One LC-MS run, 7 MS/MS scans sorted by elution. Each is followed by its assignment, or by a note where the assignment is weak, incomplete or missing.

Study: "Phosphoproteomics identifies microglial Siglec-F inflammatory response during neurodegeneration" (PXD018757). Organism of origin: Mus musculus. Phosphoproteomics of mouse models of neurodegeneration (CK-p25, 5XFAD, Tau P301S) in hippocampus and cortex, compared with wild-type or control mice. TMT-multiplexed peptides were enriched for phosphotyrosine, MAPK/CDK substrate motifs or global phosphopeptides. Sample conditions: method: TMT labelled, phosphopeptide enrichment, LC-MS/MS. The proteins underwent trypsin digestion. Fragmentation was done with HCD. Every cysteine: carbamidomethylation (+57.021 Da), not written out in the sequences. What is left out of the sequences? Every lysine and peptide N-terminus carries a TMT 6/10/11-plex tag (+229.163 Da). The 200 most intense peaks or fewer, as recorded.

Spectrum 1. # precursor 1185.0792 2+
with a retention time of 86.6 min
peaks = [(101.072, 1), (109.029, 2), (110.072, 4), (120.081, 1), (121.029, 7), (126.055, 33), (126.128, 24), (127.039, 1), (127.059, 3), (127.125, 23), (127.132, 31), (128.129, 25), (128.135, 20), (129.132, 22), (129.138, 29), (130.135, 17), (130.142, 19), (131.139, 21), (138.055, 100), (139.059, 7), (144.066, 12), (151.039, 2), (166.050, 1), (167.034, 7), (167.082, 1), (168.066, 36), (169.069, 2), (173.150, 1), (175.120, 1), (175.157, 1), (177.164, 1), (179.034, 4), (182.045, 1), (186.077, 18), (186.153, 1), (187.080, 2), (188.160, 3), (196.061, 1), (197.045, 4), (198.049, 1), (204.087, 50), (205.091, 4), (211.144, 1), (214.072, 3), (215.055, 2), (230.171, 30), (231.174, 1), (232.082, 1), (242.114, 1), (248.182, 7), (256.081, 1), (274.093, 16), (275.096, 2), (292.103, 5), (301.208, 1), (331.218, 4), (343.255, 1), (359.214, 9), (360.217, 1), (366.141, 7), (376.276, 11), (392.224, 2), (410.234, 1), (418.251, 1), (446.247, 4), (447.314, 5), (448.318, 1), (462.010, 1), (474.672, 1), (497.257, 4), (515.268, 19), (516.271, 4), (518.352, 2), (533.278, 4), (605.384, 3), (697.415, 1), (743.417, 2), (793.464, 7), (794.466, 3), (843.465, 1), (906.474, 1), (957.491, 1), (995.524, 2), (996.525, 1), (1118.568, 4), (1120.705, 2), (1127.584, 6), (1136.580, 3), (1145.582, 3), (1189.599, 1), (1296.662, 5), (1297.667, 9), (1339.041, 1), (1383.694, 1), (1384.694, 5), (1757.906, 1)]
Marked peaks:
  376.276 y1 +K
  447.314 y2 +A
  518.352 y3 +A
  605.384 y4 +S
  793.464 y6 +ST
  995.524 y8 +SD
  1296.662 y11 +PGF
  359.214 b1 +E
  446.247 b2 +S
  533.278 b3 +S
  743.417 b5 +PL
  906.474 b6 +Y
  515.268 b3-H2O
  331.218 a1
  418.251 a2
  120.081 F immonium
  230.171 whole tag
  126.128 reporter
  127.125 reporter
  127.132 reporter
  128.129 reporter
  128.135 reporter
  129.132 reporter
  129.138 reporter
  130.135 reporter
  130.142 reporter
  131.139 reporter
  231.174 whole tag 13C
  360.217 b1 13C
  448.318 y2 13C
  516.271 b3-H2O 13C
  794.466 y6 13C
  996.525 y8 13C
Top candidate: ESSPLYS(+79.97)PGFSDSTSAAK
Match confidence: 85%
Not ruled out: ESSPLY(+79.97)SPGFSDSTSAAK - 10%
Modified residues: phosphorylation on S7; Calculated monoisotopic mass: 2368.1241 Da; Mass error: +8.3 ppm; Backbone bonds with an ion: 12 of 17

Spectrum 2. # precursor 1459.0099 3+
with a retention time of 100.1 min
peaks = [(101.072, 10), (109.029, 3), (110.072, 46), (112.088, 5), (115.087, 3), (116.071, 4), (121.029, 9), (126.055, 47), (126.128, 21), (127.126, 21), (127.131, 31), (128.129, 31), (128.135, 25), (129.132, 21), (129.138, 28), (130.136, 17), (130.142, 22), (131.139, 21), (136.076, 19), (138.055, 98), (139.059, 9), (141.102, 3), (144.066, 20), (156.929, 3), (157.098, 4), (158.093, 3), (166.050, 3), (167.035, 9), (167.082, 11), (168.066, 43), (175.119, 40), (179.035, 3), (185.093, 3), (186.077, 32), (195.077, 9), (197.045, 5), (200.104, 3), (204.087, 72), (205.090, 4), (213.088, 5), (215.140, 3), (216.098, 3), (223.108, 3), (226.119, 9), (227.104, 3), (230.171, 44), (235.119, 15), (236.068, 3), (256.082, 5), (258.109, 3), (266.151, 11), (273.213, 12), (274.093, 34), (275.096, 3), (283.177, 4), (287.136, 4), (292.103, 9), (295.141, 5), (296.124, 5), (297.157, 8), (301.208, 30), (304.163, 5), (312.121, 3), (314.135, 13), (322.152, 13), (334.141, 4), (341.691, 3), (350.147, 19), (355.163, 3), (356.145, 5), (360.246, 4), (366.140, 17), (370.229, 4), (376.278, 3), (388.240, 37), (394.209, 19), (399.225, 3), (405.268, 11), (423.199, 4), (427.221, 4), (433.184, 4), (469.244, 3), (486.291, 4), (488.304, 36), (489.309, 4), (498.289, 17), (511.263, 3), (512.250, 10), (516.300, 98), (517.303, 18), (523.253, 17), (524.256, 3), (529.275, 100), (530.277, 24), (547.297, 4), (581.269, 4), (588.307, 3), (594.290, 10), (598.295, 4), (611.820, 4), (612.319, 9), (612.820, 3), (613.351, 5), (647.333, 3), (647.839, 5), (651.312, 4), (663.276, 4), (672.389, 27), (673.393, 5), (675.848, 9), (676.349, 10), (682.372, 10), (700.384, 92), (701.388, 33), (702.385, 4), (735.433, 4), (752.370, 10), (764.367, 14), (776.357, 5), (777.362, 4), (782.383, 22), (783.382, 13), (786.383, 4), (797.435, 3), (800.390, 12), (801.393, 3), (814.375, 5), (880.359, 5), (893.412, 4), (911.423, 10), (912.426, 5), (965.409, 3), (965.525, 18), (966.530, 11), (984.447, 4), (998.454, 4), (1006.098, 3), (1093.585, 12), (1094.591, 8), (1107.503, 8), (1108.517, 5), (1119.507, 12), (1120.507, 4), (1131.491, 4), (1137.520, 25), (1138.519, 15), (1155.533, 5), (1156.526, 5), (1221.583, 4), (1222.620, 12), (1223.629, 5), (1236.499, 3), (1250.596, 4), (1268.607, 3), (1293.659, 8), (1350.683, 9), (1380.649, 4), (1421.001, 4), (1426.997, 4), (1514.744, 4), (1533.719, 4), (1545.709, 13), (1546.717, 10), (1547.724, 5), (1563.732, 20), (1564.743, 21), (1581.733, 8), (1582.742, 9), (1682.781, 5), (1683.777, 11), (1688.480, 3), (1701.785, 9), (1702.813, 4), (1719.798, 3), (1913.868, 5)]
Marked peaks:
  175.119 y1 +R
  304.163 y2 +E
  529.275 y4 +PQ
  880.359 y7 +PSS(+79.97)
  301.208 b1 +A
  388.240 b2 +S
  516.300 b3 +Q
  613.351 b4 +P
  700.384 b5 +S
  797.435 b6 +P
  965.525 b8 +PA
  1093.585 b9 +Q
  1222.620 b10 +E
  1293.659 b11 +A
  1350.683 b12 +G
  158.093 y1-NH3
  287.136 y2-NH3
  511.263 y4-H2O
  512.250 y4-NH3
  598.295 y5-H3PO4
  782.383 y7-H3PO4
  911.423 y8-H3PO4
  1137.520 y10-H3PO4
  1250.596 y11-H3PO4
  1563.732 y14-H3PO4
  370.229 b2-H2O
  498.289 b3-H2O
  682.372 b5-H2O
  273.213 a1
  360.246 a2
  488.304 a3
  672.389 a5
  157.098 internal-PS-CO
  167.082 internal-PS-H2O
  185.093 internal-PS
  200.104 internal-AQ
  213.088 internal-PD
  215.140 internal-TL
  216.098 internal-SQ
  226.119 internal-QP
  227.104 internal-PE
  235.119 internal-HP
  258.109 internal-QE
  266.151 internal-PPA
  296.124 internal-TPD-H2O
  297.157 internal-PAQ
  314.135 internal-TPD
  322.152 internal-HPS
  350.147 internal-PDH
  355.163 internal-PQE
  356.145 internal-PEE
  394.209 internal-PPAQ
  427.221 internal-PSEL
  523.253 internal-PPAQE
  594.290 internal-PPAQEA
  663.276 internal-PDHPSE
  101.072 Q immonium
  110.072 H immonium
  112.088 R-NH3 immonium
  136.076 Y immonium
  230.171 whole tag
  126.128 reporter
  127.126 reporter
  127.131 reporter
  128.129 reporter
  128.135 reporter
  129.132 reporter
  129.138 reporter
  130.136 reporter
  130.142 reporter
  131.139 reporter
  489.309 a3 13C
  517.303 b3 13C
  524.256 internal-PPAQE 13C
  530.277 y4 13C
  673.393 a5 13C
  701.388 b5 13C
  783.382 y7-H3PO4 13C
  912.426 y8-H3PO4 13C
  966.530 b8 13C
  1094.591 b9 13C
  1138.519 y10-H3PO4 13C
  1223.629 b10 13C
  1564.743 y14-H3PO4 13C
Top candidate: ASQPSPPAQEAGYSTLAQSYTPDHPSELPEEPSS(+79.97)PQER
Match confidence: 95%
Modified residues: phosphorylation on S34; Calculated monoisotopic mass: 4373.9804 Da; Mass error: +6.3 ppm; Backbone bonds with an ion: 15 of 37

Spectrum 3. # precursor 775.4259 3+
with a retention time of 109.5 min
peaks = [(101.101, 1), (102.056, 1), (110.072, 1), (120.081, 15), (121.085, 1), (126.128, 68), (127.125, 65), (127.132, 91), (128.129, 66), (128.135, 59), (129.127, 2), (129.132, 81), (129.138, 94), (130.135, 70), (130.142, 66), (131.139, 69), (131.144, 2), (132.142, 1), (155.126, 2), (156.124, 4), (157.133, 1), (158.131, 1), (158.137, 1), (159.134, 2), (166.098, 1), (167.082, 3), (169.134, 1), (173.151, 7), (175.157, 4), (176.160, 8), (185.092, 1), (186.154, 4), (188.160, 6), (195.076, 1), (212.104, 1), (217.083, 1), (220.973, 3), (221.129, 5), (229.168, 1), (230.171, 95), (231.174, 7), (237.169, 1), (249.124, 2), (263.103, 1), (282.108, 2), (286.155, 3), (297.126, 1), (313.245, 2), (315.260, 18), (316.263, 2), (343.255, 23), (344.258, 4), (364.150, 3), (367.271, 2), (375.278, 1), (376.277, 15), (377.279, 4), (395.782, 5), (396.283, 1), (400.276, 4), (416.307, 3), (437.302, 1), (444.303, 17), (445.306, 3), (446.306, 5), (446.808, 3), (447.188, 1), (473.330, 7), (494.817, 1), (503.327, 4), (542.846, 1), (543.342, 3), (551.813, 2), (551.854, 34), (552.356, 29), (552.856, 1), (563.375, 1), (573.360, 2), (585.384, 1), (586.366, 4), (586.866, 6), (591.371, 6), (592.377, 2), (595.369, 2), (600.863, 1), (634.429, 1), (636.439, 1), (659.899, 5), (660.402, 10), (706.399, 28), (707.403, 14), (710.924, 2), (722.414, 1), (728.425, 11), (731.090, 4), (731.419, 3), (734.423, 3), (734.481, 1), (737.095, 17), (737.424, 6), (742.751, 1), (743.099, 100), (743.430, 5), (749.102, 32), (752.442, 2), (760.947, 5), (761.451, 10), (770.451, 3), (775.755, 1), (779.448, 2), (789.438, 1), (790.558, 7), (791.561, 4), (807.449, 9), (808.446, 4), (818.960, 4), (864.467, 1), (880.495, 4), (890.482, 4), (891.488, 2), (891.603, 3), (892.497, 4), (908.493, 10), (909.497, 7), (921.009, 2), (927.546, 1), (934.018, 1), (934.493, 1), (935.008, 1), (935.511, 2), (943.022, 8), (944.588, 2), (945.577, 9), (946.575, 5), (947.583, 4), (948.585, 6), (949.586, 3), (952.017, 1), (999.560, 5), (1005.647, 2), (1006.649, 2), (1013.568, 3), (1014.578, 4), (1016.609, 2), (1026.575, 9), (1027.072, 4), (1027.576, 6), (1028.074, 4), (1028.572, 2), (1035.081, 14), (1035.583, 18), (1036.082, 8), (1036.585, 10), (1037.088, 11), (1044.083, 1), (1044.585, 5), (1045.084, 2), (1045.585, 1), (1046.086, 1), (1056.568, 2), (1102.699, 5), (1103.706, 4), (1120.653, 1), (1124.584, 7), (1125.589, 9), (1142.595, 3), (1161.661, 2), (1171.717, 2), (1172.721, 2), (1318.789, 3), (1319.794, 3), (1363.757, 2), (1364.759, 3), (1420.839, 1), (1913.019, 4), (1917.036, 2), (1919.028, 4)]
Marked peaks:
  376.277 y1 +K
  367.271 y2++ +K
  790.558 y3 +G
  395.782 y3++
  891.603 y4 +T
  446.306 y4++
  1005.647 y5 +N
  503.327 y5++
  1102.699 y6 +P
  551.854 y6++
  343.255 b1 +L
  444.303 b2 +T
  591.371 b3 +F
  706.399 b4 +D
  807.449 b5 +T
  908.493 b6 +T
  437.302 y4-H2O++
  494.817 y5-NH3++
  542.846 y6-H2O++
  543.342 y6-NH3++
  1171.717 y7-H3PO4
  586.366 y7-H3PO4++
  1318.789 y8-H3PO4
  659.899 y8-H3PO4++
  760.947 y10-H3PO4++
  573.360 b3-H2O
  789.438 b5-H2O
  890.482 b6-H2O
  1124.584 b8-H3PO4
  315.260 a1
  416.307 a2
  563.375 a3
  779.448 a5
  880.495 a6
  364.150 internal-TFD
  120.081 F immonium
  230.171 whole tag
  126.128 reporter
  127.125 reporter
  127.132 reporter
  128.129 reporter
  128.135 reporter
  129.127 reporter
  129.132 reporter
  129.138 reporter
  130.135 reporter
  130.142 reporter
  131.139 reporter
  131.144 reporter
  121.085 F immonium 13C
  132.142 reporter 13C
  231.174 whole tag 13C
  316.263 a1 13C
  344.258 b1 13C
  377.279 y1 13C
  396.283 y3++ 13C
  445.306 b2 13C
  446.808 y4++ 13C
  552.356 y6++ 13C
  552.856 y6++ 13C2
  586.866 y7-H3PO4++ 13C
  592.377 b3 13C
  707.403 b4 13C
  761.451 y10-H3PO4++ 13C
  791.561 y3 13C
  808.446 b5 13C
  891.488 b6-H2O 13C
  909.497 b6 13C
  1006.649 y5 13C
  1103.706 y6 13C
  1125.589 b8-H3PO4 13C
  1172.721 y7-H3PO4 13C
  1319.794 y8-H3PO4 13C
Top candidate: LTFDTTFS(+79.97)PNTGKK
Match confidence: 99%
Modified residues: phosphorylation on S8; Calculated monoisotopic mass: 2323.2433 Da; Mass error: +5.4 ppm; Backbone bonds with an ion: 12 of 13

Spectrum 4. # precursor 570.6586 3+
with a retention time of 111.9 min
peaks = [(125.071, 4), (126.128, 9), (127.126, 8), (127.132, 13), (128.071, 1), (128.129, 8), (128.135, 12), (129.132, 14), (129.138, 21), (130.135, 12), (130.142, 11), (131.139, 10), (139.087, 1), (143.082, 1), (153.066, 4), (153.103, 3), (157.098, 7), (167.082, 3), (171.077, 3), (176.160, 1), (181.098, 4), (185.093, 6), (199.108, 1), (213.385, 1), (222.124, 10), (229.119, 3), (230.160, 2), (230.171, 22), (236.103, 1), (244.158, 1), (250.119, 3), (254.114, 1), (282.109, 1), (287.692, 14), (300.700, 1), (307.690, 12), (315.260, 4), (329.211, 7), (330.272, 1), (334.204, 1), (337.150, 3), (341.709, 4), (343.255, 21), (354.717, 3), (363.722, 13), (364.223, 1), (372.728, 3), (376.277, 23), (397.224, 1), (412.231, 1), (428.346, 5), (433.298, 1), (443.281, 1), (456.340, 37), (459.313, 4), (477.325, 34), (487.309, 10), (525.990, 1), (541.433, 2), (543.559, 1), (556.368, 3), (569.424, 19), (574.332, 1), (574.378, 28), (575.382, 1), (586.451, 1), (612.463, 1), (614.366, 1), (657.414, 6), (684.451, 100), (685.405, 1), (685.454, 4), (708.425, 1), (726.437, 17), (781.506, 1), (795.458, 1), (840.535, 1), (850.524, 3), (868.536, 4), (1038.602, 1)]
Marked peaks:
  376.277 y1 +K
  477.325 y2 +T
  574.378 y3 +P
  287.692 y3++
  343.255 b1 +L
  456.340 b2 +L
  684.451 b4 +LD
  781.506 b5 +P
  868.536 b6 +S
  459.313 y2-H2O
  230.160 y2-H2O++
  556.368 y3-H2O
  657.414 y4-H3PO4
  329.211 y4-H3PO4++
  372.728 y5-H3PO4++
  850.524 b6-H2O
  1038.602 b8-H3PO4
  315.260 a1
  428.346 a2
  541.433 a3
  157.098 internal-PS-CO
  167.082 internal-PS-H2O
  181.098 internal-PT-H2O
  185.093 internal-PS
  199.108 internal-PT
  229.119 internal-LD
  230.171 whole tag
  126.128 reporter
  127.126 reporter
  127.132 reporter
  128.129 reporter
  128.135 reporter
  129.132 reporter
  129.138 reporter
  130.135 reporter
  130.142 reporter
  131.139 reporter
  575.382 y3 13C
  685.454 b4 13C
Top candidate: LLLDPSST(+79.97)PTK
Match confidence: 98%
Modified residues: phosphorylation on T8; Calculated monoisotopic mass: 1708.9418 Da; Mass error: +7.1 ppm; Backbone bonds with an ion: 8 of 10

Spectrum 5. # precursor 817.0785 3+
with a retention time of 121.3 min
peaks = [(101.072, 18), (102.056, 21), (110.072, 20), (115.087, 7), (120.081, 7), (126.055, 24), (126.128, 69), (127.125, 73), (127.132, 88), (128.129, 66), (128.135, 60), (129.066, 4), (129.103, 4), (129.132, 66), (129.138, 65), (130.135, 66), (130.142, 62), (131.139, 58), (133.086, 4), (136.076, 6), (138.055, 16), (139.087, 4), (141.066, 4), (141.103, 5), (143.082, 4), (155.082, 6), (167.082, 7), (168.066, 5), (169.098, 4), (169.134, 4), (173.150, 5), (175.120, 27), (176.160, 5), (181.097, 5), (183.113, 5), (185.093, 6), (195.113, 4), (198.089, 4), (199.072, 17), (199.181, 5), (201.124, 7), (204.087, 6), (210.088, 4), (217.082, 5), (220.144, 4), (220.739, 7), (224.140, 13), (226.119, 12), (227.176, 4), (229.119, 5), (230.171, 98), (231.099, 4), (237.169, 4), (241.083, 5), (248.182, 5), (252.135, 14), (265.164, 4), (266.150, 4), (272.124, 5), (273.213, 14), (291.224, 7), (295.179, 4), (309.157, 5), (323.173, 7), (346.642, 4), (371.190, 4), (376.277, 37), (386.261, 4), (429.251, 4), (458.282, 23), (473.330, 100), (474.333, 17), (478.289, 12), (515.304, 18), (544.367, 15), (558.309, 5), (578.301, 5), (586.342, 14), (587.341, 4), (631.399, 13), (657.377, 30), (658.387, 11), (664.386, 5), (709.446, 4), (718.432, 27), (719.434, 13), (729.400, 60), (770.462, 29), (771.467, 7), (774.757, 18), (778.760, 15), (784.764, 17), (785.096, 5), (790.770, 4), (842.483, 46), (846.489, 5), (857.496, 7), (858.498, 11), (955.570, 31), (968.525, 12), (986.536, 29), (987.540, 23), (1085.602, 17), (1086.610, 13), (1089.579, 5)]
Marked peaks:
  376.277 y1 +K
  473.330 y2 +P
  237.169 y2++
  544.367 y3 +A
  631.399 y4 +S
  718.432 y5 +S
  846.489 y6 +Q
  458.282 b2 +VE
  586.342 b3 +Q
  657.377 b4 +A
  770.462 b5 +L
  857.496 b6 +S
  986.536 b7 +E
  1085.602 b8 +V
  968.525 b7-H2O
  101.072 Q immonium
  102.056 E immonium
  230.171 whole tag
  126.128 reporter
  127.125 reporter
  127.132 reporter
  128.129 reporter
  128.135 reporter
  129.132 reporter
  129.138 reporter
  130.135 reporter
  130.142 reporter
  131.139 reporter
  474.333 y2 13C
  587.341 b3 13C
  719.434 y5 13C
  771.467 b5 13C
  987.540 b7 13C
  1086.610 b8 13C
Top candidate: VEQALSEVAS(+79.97)S(+79.97)LQSSAPK
Match confidence: 99%
Modified residues: phosphorylation on S10 and phosphorylation on S11; Calculated monoisotopic mass: 2448.1956 Da; Mass error: +7.4 ppm; Backbone bonds with an ion: 13 of 17

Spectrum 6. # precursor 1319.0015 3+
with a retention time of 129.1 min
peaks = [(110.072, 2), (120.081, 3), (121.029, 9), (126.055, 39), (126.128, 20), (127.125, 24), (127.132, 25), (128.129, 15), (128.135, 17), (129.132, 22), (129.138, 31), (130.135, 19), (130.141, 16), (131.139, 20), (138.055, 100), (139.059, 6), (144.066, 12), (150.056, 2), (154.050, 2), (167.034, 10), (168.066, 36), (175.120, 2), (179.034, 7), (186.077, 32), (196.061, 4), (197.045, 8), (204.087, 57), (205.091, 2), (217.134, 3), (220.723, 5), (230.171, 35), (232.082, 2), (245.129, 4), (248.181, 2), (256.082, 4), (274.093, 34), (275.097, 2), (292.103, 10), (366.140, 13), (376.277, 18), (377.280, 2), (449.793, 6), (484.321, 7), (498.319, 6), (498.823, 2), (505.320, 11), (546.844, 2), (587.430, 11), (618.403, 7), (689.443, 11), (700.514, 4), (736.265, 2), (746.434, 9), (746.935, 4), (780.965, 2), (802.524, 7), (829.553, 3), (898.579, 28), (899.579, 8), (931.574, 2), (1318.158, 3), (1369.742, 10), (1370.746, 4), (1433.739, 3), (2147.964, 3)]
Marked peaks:
  376.277 y1 +K
  505.320 y2 +E
  618.403 y3 +L
  689.443 y4 +A
  802.524 y5 +L
  931.574 y6 +E
  1433.739 y10
  587.430 b1 +K
  700.514 b2 +L
  829.553 b3 +E
  1369.742 y10-CH4SO
  898.579 b4-H3PO4
  449.793 b4-H3PO4++
  498.319 b5-H3PO4++
  546.844 b6-H3PO4++
  746.434 b10-H3PO4++
  120.081 F immonium
  230.171 whole tag
  126.128 reporter
  127.125 reporter
  127.132 reporter
  128.129 reporter
  128.135 reporter
  129.132 reporter
  129.138 reporter
  130.135 reporter
  130.141 reporter
  131.139 reporter
  377.280 y1 13C
  498.823 b5-H3PO4++ 13C
  746.935 b10-H3PO4++ 13C
  899.579 b4-H3PO4 13C
  1370.746 y10-CH4SO 13C
Top candidate: KLES(+79.97)PPPSTNPFLEDETTPEM(+15.99)EELALEK
Match confidence: 99%
Modified residues: phosphorylation on S4 and oxidation on M21; Calculated monoisotopic mass: 3953.9717 Da; Mass error: +2.8 ppm; Backbone bonds with an ion: 10 of 27

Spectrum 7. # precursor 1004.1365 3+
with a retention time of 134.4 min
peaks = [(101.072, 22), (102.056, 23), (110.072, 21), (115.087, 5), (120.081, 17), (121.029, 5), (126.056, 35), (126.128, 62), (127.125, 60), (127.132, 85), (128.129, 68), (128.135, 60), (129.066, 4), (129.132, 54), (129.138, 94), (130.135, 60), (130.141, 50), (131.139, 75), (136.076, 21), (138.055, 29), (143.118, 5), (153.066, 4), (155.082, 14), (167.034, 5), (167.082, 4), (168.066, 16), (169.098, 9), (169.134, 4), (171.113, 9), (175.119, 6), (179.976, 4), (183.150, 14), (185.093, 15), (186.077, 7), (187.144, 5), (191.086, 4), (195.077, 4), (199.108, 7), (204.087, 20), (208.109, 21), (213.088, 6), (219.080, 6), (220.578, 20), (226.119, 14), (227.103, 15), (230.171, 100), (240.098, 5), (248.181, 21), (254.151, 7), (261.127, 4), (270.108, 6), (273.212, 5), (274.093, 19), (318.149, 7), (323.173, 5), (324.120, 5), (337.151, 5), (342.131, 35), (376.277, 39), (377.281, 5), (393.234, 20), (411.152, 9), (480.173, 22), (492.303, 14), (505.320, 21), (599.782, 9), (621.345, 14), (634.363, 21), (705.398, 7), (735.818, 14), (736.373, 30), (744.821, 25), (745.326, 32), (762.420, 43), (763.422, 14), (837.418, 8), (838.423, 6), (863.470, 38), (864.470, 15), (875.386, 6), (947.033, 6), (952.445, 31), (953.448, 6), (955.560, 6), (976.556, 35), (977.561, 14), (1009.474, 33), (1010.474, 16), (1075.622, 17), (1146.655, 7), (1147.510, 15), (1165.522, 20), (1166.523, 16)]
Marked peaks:
  376.277 y1 +K
  505.320 y2 +E
  634.363 y3 +E
  705.398 y4 +A
  762.420 y5 +G
  863.470 y6 +T
  976.556 y7 +L
  1075.622 y8 +V
  1146.655 y9 +A
  393.234 b1 +Y
  492.303 b2 +V
  621.345 b3 +E
  736.373 b4 +D
  837.418 b5 +T
  952.445 b6 +D
  1009.474 b7 +G
  1165.522 b9-H3PO4
  318.149 internal-M(+15.99)AV
  324.120 internal-PED-H2O
  342.131 internal-PED
  102.056 E immonium
  136.076 Y immonium
  230.171 whole tag
  126.128 reporter
  127.125 reporter
  127.132 reporter
  128.129 reporter
  128.135 reporter
  129.132 reporter
  129.138 reporter
  130.135 reporter
  130.141 reporter
  131.139 reporter
  377.281 y1 13C
  763.422 y5 13C
  838.423 b5 13C
  864.470 y6 13C
  953.448 b6 13C
  977.561 y7 13C
  1010.474 b7 13C
  1166.523 b9-H3PO4 13C
Top candidate: YVEDTDGSS(+79.97)PEDLM(+15.99)AVLTGAEEK
Match confidence: 80%
Not ruled out: YVEDTDGS(+79.97)SPEDLM(+15.99)AVLTGAEEK - 20%